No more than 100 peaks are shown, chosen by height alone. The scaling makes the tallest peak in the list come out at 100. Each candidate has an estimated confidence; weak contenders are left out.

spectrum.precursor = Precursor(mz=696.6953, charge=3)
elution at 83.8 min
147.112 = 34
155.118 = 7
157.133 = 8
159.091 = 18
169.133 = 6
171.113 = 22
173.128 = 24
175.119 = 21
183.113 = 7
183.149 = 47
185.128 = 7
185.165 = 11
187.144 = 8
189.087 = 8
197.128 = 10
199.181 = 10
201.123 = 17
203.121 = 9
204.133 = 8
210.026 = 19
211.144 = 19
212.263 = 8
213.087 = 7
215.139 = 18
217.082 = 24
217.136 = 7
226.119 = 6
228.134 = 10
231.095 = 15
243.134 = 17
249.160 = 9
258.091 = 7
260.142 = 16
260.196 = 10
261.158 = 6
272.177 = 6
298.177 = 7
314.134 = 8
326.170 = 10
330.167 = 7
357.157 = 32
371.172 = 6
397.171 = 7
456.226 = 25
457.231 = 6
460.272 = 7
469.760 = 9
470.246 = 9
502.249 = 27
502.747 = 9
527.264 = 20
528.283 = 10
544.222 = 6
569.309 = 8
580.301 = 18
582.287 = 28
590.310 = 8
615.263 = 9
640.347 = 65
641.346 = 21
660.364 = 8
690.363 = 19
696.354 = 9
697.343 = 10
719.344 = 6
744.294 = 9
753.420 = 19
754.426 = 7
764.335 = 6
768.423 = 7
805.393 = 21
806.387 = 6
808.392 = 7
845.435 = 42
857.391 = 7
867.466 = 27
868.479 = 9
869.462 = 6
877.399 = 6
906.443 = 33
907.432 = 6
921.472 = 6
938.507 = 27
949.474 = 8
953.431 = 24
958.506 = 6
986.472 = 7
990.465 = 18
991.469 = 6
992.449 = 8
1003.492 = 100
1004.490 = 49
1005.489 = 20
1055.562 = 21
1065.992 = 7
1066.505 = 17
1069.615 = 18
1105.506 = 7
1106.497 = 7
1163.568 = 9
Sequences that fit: {"LPC[Carbamidomethyl]VVAINAFPTDTEAELK": 0.99}
Share of listed intensity explained: 48%
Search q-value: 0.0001
Order not fixed by the main ion series: L1-P2, T14-E15, A16-E17
What each peak is: 147.112 -> y(1) | 183.149 -> a(2) | 211.144 -> b(2) | 260.196 -> y(2) | 314.134 -> internal-PTD | 357.157 -> internal-PC[Carbamidomethyl]V | 371.172 -> b(3) | 456.226 -> internal-PC[Carbamidomethyl]VV | 457.231 -> internal-PC[Carbamidomethyl]VV isotope | 460.272 -> y(4) | 470.246 -> b(4) | 502.249 -> y(9)(2+) | 502.747 -> y(9)(2+) isotope | 527.264 -> internal-PC[Carbamidomethyl]VVA | 544.222 -> internal-PTDTE | 569.309 -> b(5) | 615.263 -> internal-PTDTEA | 640.347 -> b(6) | 641.346 -> b(6) isotope | 690.363 -> y(6) | 753.420 -> b(7) | 754.426 -> b(7) isotope | 805.393 -> y(7) | 867.466 -> b(8) | 906.443 -> y(8) | 921.472 -> b(9)-NH3 | 938.507 -> b(9) | 986.472 -> y(9)-NH3 | 1003.492 -> y(9) | 1004.490 -> y(9) isotope | 1005.489 -> y(9) 2nd isotope

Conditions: The peptides result from digestion with trypsin. Measured on Q Exactive HF.